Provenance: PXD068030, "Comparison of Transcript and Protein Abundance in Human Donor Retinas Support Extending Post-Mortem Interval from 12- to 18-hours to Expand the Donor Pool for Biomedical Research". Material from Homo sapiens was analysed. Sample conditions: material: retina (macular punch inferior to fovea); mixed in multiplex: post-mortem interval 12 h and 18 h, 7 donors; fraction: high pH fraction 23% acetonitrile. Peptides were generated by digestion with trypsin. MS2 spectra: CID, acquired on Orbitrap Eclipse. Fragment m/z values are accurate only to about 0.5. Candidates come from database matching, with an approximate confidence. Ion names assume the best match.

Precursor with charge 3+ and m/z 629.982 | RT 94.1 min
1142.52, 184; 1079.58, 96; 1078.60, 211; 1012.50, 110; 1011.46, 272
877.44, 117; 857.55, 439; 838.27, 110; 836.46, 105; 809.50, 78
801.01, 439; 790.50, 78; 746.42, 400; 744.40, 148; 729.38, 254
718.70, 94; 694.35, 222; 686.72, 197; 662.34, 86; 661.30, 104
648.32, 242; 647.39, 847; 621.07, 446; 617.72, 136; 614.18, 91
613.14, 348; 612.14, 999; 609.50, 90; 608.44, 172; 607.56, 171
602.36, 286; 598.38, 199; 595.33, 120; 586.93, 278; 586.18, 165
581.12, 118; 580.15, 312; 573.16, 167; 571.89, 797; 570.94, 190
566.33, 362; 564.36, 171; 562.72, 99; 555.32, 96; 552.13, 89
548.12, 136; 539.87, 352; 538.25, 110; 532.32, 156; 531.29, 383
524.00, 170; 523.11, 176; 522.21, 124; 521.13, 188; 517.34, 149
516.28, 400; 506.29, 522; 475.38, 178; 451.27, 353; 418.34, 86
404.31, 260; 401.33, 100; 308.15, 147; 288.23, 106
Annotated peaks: 288.23 is y2 +LR | 401.33 is y3 +I | 516.28 is y4 +D | 647.39 is y5 +M | 746.42 is y6 +V | 877.44 is y7 +M | 404.31 is b1 +[TMTpro]-V | 1011.46 is b6 | 506.29 is b6^2+ | 1142.52 is b7 +M | 571.89 is b7^2+ | 621.07 is b8^2+ +V | 686.72 is b9^2+ +M | 744.40 is b10^2+ +D | 801.01 is b11^2+ +I | 857.55 is b12^2+ +L | 729.38 is y6-NH3 | 562.72 is b7-H2O^2+ | 517.34 is y4 isotope | 648.32 is y5 isotope | 1012.50 is b6 isotope
ID: [TMTpro]-VQQAC[Trioxidation]EMVMDILR
Reliability: moderate